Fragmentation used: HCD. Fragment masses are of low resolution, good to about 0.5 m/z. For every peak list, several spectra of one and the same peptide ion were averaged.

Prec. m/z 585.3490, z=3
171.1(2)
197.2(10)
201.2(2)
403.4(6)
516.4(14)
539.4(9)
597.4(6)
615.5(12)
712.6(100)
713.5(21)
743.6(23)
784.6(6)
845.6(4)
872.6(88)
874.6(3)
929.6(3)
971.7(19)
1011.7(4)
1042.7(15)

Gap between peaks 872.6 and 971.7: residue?
The gap equals 99.1 and corresponds to valine (V), which has a residue mass of 99.1.

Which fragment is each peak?
m/z 403.4: y3
m/z 516.4: y4
m/z 539.4: b5
m/z 597.4: y5-H2O
m/z 615.5: y5
m/z 712.6: y6
m/z 713.5: y6 13C
m/z 743.6: b7
m/z 872.6: b8
m/z 971.7: b9
m/z 1011.7: y9
m/z 1042.7: b10

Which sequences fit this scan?
RVGLLGFEVAPVLDLR [99%]